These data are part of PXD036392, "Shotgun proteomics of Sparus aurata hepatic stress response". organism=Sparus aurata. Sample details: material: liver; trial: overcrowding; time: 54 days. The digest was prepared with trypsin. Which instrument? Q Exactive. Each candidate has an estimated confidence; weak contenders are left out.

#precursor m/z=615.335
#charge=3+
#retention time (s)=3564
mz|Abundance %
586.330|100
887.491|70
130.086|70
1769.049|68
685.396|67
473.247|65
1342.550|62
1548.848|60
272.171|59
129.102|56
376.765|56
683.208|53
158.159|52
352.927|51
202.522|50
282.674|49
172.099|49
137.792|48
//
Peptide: KVDQAGSASITTVLSNPR (prob. 0.90)
PTMs: none
Chemical formula: C77H134N24O28
Intensity explained: 38%
Cleavages seen: 6 of 17
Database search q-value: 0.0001
Taxon: Sparus aurata
Assigned peaks: y(2) at 272.171; y(4) at 473.247; y(5) at 586.330; y(6) at 685.396; y(8) at 887.491; b(3)++ at 172.099